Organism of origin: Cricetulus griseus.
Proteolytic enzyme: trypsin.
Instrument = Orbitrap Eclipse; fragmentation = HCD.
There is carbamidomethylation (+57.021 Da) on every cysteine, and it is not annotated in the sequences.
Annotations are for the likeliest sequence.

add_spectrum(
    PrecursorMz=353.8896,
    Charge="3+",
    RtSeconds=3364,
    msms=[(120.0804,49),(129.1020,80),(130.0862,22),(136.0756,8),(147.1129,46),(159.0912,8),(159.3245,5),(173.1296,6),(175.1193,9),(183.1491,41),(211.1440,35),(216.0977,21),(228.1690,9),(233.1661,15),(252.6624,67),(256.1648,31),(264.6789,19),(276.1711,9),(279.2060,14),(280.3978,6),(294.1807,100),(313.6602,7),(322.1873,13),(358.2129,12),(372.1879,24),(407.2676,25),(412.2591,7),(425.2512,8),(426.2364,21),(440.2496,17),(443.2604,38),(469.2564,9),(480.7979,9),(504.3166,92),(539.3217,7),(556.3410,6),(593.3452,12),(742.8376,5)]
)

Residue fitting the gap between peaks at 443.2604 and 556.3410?
A difference of 113.0806 is observed; it matches leucine or isoleucine (L/I), residue mass 113.0841.

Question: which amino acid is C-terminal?
Residue: lysine (K).

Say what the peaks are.
y1 (147.1129), y2 (294.1807), y3 (407.2676), y4 (504.3166), y4++ (252.6624), y8++ (480.7979), b2 (228.1690), b4 (443.2604), b5 (556.3410), y1-H2O (129.1020), y1-NH3 (130.0862), y2-H2O (276.1711), b2-NH3 (211.1440), b4-H2O (425.2512), b4-NH3 (426.2364), b5-NH3 (539.3217), internal TN (216.0977), internal PIF (358.2129), F immonium (120.0804)

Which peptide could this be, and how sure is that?
VKTNLPIFK
Confidence: confident, 99%

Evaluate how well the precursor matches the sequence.
Theoretical m/z = 353.8902, thus error = -1.7 ppm.

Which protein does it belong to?
Sorting nexin-3 (Snx3, A0A9J7FI12), residues 53 to 61 (shared; other genes: 1).

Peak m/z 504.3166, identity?
For m/z 504.3166, the assignment is y4: the last 4 residues (PIFK), charge 1+.

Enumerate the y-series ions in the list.
y1, y2, y3, y4 and y8.